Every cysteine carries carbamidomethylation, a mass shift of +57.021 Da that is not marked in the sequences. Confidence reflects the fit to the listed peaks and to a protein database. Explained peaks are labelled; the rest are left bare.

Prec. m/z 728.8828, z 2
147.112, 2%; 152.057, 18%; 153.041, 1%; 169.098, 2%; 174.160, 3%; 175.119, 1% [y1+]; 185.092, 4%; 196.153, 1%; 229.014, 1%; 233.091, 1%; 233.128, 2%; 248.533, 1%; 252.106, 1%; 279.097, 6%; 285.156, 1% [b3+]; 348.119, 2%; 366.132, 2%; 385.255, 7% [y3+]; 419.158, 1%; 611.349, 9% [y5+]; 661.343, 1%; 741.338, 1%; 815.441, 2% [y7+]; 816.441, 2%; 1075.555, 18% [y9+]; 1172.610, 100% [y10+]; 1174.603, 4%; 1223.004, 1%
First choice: VGQPPYGFPEPLR
ID confidence: 99%
Calculated monoisotopic mass: 1455.7510 Da
Explained intensity: 70%
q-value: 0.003
Neutral mass: 1455.751 Da
Termini: one end was not made by the enzyme

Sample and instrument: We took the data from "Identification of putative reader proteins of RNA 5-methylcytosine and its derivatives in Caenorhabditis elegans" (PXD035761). Sample organism: Caenorhabditis elegans. Conditions of this sample: material: whole worm lysate, RNA bait pulldown; time: gravid adult; medium: NGM plates with E. coli HB101. Protease for the digest: trypsin. The mass spectrometer used for acquisition was Q Exactive. Fragment peaks have been charge-reduced to 1+ wherever their charge could be determined.